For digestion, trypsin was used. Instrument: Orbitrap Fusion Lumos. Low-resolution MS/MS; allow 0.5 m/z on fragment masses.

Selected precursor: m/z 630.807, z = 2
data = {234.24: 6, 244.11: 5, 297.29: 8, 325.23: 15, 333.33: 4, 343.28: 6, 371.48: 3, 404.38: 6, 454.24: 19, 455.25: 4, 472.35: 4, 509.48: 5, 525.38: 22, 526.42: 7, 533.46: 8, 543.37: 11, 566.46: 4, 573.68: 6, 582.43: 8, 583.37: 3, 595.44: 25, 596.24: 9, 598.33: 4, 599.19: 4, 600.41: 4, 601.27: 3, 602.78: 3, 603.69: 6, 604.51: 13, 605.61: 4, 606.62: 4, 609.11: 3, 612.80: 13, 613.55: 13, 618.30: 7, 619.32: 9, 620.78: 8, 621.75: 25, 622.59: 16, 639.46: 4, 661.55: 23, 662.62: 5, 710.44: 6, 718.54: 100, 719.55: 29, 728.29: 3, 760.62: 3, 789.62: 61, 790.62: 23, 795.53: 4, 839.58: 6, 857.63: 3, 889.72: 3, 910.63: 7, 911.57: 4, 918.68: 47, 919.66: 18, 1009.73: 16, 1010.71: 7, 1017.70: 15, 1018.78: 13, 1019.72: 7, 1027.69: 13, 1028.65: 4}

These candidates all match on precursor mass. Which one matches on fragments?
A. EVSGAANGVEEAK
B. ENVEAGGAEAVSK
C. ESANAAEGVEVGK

Answer B: ENVEAGGAEAVSK.

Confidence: 0.99
What each peak is:
y2	234.24
b2	244.11
b3-H2O	325.23
y3	333.33
b3	343.28
y4	404.38
b4-H2O	454.24
b4	472.35
y11^2	509.48
b5-H2O	525.38
y5	533.46
b5	543.37
y12^2	566.46
b6-H2O	582.43
b6	600.41
y6	604.51
y6 13C	605.61
b7-H2O	639.46
y7	661.55
y7 13C	662.62
b8-H2O	710.44
y8	718.54
y8 13C	719.55
y9	789.62
y9 13C	790.62
b9-H2O	839.58
b9	857.63
b10-H2O	910.63
y10	918.68
y10 13C	919.66
y11	1017.70
b11	1027.69
b11 13C	1028.65